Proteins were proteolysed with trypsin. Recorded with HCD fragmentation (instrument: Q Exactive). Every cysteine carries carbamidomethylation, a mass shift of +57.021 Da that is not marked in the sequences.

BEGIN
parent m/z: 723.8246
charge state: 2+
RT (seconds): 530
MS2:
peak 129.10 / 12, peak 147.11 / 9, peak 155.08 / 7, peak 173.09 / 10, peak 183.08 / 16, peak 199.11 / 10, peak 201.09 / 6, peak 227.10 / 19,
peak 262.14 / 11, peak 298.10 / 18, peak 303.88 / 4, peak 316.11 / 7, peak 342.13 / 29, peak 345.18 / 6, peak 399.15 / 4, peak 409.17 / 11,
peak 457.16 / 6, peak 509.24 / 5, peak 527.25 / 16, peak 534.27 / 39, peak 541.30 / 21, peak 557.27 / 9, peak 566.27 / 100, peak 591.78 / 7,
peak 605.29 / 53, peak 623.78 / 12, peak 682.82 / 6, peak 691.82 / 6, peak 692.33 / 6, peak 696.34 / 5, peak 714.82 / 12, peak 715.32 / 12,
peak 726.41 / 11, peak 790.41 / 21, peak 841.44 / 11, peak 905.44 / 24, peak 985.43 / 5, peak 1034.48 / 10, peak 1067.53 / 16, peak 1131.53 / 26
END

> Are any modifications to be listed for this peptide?
Yes, this peptide carries oxidation on M11.

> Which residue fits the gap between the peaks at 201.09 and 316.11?
The match is aspartate (D): gap 115.02, residue mass 115.03.

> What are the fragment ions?
147.11 -> y1 +K | 262.14 -> y2 +D | 409.17 -> y3 +M[Oxidation] | 605.29 -> y5 +PV | 790.41 -> y7 +GK | 905.44 -> y8 +D | 1034.48 -> y9 +E | 1131.53 -> y10 +P | 566.27 -> y10²⁺ | 623.78 -> y11²⁺ +D | 201.09 -> b2 +EA | 316.11 -> b3 +D | 129.10 -> y1-H2O | 345.18 -> y3-CH4SO | 541.30 -> y5-CH4SO | 726.41 -> y7-CH4SO | 841.44 -> y8-CH4SO | 1067.53 -> y10-CH4SO | 534.27 -> y10-CH4SO²⁺ | 557.27 -> y10-H2O²⁺ | 591.78 -> y11-CH4SO²⁺ | 183.08 -> b2-H2O | 298.10 -> b3-H2O | 173.09 -> a2 | 691.82 -> parent-CH4SO²⁺ | 714.82 -> parent-H2O²⁺ | 199.11 -> int PE-CO | 227.10 -> int PE | 342.13 -> int DPE | 399.15 -> int PEDG | 457.16 -> int DPED | 527.25 -> int PEDGK | 692.33 -> parent-CH4SO²⁺ M+1 | 715.32 -> parent-H2O²⁺ M+1

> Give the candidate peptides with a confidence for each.
EADPEDGKPVM[Oxidation]DK
Confidence: 99%

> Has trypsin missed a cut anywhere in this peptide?
Zero.